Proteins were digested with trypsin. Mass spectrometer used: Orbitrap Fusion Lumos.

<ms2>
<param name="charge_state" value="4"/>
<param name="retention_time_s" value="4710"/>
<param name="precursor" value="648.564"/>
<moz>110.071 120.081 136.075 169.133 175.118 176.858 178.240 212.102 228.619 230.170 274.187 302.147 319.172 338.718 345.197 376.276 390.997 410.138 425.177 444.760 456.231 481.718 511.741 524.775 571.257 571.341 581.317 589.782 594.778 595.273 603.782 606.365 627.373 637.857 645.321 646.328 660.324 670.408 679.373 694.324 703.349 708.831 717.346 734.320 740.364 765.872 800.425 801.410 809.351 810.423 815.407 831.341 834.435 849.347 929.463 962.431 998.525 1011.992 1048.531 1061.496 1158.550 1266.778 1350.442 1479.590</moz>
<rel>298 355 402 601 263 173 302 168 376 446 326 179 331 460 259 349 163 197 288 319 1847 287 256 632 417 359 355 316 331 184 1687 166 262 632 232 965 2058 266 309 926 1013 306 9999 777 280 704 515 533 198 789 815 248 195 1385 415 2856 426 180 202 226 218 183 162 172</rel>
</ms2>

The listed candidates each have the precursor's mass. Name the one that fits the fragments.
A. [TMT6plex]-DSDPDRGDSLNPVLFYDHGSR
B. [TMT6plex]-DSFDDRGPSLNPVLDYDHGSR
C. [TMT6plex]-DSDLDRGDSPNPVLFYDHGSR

B, sequence [TMT6plex]-DSFDDRGPSLNPVLDYDHGSR. Matched b and y ions: 8 for A, 22 for B and 8 for C.

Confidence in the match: very high
Peak annotations: 175.118: y1, 319.172: y3, 456.231: y4, 228.619: y4²⁺, 571.257: y5, 734.320: y6, 849.347: y7, 425.177: y7²⁺, 962.431: y8, 481.718: y8²⁺, 1061.496: y9, 1158.550: y10, 345.197: b1, 694.324: b4, 809.351: b5, 511.741: b7²⁺, 603.782: b9²⁺, 660.324: b10²⁺, 717.346: b11²⁺, 765.872: b12²⁺, 815.407: b13²⁺, 929.463: b15²⁺, 302.147: y3-NH3, 831.341: y7-H2O, 594.778: b9-H2O²⁺, 595.273: b9-NH3²⁺, 708.831: b11-NH3²⁺, 212.102: internal-NP, 110.071: immonium H, 120.081: immonium F, 136.075: immonium Y, 230.170: whole tag
Another precursor seems to contribute: [TMT6plex]-NVQVYNPTPNSLDVR (3+, m/z 649.02): 274.187: y2, 571.341: b3, 670.408: b4, 800.425: y7, 998.525: y9